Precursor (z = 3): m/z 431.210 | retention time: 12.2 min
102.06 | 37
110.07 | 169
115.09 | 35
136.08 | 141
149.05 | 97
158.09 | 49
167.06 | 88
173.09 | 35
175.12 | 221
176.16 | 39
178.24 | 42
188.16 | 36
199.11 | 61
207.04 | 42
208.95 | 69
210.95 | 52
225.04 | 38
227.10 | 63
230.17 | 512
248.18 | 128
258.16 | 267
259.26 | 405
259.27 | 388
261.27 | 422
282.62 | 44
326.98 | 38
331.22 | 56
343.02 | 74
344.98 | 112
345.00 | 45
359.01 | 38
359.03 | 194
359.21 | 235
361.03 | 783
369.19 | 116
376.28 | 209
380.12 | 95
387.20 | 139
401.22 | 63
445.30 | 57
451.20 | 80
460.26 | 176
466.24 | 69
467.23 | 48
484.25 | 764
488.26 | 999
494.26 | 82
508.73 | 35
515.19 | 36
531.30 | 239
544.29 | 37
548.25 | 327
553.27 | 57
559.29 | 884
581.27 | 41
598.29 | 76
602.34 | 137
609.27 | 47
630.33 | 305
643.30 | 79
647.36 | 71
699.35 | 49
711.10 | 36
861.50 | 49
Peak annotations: 175.12 = y1 | 451.20 = y3 | 548.25 = y4 | 359.21 = b1 | 488.26 = b2 | 559.29 = b3 | 630.33 = b4 | 158.09 = y1-NH3 | 258.16 = y2-CH4SO | 387.20 = y3-CH4SO | 484.25 = y4-CH4SO | 598.29 = y5-CH4SO | 331.22 = a1 | 460.26 = a2 | 531.30 = a3 | 602.34 = a4 | 102.06 = Imm-E | 230.17 = cleaved tag
Candidate: (tmt)-EEAANPEM(ox)R, probability 99%
PTMs: a TMT 6/10/11-plex tag on the N-terminus and oxidation on M8; Molecular formula: C49[13C]4H87N14[15N]O20S; Calculated mass: 1290.6077 Da; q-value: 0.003; Protein: Uncharacterized membrane protein YuzA (yuzA, O32087); Observed mass: 1290.608 Da; Residues the ladder does not order: E7-M8

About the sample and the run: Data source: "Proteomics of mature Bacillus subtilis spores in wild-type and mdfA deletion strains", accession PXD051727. The sample under study is from Bacillus subtilis PY79. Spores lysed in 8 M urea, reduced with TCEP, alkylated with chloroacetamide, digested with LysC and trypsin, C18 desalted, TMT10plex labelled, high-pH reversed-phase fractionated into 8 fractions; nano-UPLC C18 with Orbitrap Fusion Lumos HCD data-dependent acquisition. Recorded for this sample: strain: PY79; material: mature spores; extract: high pH reversed-phase peptide fraction; fraction: 1. Enzymatic digestion was performed using trypsin.